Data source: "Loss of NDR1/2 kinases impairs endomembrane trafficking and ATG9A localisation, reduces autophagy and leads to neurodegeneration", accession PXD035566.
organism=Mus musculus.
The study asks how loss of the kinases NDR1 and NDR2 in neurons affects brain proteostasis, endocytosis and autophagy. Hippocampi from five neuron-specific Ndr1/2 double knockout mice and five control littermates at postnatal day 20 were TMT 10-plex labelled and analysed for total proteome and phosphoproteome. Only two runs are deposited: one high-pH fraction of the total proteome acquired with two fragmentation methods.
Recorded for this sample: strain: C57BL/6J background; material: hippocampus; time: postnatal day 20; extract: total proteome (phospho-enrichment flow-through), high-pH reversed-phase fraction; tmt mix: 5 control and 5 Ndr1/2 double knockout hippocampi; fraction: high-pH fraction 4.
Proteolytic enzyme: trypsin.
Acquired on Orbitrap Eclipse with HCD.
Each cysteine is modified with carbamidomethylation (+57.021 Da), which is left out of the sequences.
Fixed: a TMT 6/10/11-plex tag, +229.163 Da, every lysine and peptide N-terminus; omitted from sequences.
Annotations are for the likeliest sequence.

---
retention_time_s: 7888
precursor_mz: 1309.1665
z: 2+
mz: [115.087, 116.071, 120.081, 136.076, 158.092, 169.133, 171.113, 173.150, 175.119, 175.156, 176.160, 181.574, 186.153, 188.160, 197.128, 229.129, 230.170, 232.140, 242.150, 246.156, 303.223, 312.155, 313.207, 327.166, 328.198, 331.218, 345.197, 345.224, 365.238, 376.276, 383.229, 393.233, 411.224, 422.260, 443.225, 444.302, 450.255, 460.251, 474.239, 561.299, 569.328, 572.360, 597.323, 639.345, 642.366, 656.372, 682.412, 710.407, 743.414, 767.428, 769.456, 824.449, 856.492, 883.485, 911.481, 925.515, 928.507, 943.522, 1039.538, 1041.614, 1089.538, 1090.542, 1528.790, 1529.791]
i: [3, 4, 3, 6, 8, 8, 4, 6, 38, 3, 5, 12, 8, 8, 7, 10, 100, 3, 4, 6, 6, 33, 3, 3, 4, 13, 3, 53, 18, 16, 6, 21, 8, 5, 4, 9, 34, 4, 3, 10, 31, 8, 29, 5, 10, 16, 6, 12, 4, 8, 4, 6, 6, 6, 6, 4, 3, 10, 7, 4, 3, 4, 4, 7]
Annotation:
175.119: y1 +R
232.140: y2 +G
345.224: y3 +L
561.299: y5 +SE
1528.790: y14
331.218: b1 +T
444.302: b2 +L
572.360: b3 +Q
1089.538: b7
158.092: y1-NH3
328.198: y3-NH3
303.223: a1
230.170: intact tag
1090.542: b7 M+1
Putative peptide: TLQWDTDPSVLQLQSDSELGR, very likely
Matched intensity: 37%
Backbone bonds with an ion: 8 of 20
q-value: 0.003
Protein: Cytoplasmic dynein 1 intermediate chain 1 (Dync1i1, O88485)
Position in protein: 106-126
Species: Mus musculus
Likely interfering peptide: YGFLGGSQYSGSLESSIPVDVAR [z=2] - y2 246.156, b2 450.255, y4 460.251, b3 597.323, y6 656.372, b4 710.407, b5 767.428, y7 769.456, b6 824.449, y8 856.492, b7 911.481, y9 943.522, b8 1039.538